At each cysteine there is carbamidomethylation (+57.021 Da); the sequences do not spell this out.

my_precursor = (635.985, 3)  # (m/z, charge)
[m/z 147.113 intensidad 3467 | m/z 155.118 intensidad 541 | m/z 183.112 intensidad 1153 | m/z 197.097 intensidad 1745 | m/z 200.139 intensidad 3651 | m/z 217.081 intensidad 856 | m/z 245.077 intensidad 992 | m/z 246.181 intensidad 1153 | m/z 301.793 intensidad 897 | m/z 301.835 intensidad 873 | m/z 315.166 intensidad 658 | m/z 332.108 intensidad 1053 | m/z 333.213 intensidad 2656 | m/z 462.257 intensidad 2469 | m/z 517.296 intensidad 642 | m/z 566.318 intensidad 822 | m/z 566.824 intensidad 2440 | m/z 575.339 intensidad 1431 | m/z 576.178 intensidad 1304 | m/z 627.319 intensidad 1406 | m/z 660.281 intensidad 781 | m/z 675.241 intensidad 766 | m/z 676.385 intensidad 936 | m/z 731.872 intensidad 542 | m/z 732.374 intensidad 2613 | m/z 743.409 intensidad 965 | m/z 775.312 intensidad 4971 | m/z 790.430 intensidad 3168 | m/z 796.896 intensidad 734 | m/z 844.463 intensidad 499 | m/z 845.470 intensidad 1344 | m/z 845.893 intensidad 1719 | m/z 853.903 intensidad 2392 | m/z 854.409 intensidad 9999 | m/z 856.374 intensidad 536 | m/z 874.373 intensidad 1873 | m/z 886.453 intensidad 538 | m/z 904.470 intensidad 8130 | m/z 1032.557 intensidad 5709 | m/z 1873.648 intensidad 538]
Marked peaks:
y1: 147.113
b2-NH3: 183.112
b2: 200.139
internal TD: 217.081
internal DE: 245.077
y2: 246.181
b3: 315.166
internal TDD: 332.108
y3: 333.213
y4: 462.257
y10^2+: 566.318
y5: 575.339
b6: 660.281
y6: 676.385
y13^2+: 731.872
b7: 775.312
y7: 790.430
y15^2+: 853.903
b8-H2O: 856.374
b8: 874.373
y8-H2O: 886.453
y8: 904.470
y9: 1032.557
ID: AKDETDDVKNNTIESVK
Estimated confidence: very high, 99%
Formula: C78H132N22O33; Calculated mass: 1904.9327 Da; Intensity explained: 63%; Bond coverage: 14 of 16; Neutral mass: 1904.933 Da; Stretches of unproven order: A1-K2, T5-D6

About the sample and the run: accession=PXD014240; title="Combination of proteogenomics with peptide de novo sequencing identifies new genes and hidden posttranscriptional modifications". This one is from Sordaria macrospora. Sample details: strain: R19027 (wild type); genotype: wild type; genome: PRJNA391581; material: mycelium; time: 7 days; medium: BMM liquid medium; method: trypsin digestion, pH 8. Peptides were generated by digestion with trypsin.